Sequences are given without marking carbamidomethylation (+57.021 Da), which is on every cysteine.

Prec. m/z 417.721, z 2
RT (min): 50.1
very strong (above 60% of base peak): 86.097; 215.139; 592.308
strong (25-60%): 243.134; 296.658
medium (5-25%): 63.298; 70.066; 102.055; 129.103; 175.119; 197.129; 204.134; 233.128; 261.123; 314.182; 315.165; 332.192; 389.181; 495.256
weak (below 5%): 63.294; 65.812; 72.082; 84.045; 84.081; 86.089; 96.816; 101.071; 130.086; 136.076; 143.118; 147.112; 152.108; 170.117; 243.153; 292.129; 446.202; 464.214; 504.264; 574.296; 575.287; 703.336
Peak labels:
147.112  y1
204.134  y2
332.192  y3
495.256  y4
592.308  y5
296.658  y5^2
243.134  b2
129.103  y1-H2O
130.086  y1-NH3
314.182  y3-H2O
315.165  y3-NH3
575.287  y5-NH3
703.336  y6-H2O
215.139  a2
233.128  internal PY-CO
261.123  internal PY
292.129  internal YQ
389.181  internal PYQ
446.202  internal PYQG
70.066  imm(P)
84.045  imm(E-H2O)
84.081  imm(K-NH3)
86.097  imm(L/I)
101.071  imm(Q)
102.055  imm(E)
136.076  imm(Y)
Peptide matches:
1) LEPYQGK | 99%
Modified residues: none
Formula: C38H59N9O12
Theoretical neutral mass: 833.4283 Da
Backbone bonds with an ion: 5 of 6
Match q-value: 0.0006

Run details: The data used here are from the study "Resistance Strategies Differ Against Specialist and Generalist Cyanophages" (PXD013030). Recorded for this sample: organism: Synechococcus; treatment: uninfected. The protease here was trypsin. The measurements used Q Exactive as the mass spectrometer and HCD for fragmentation.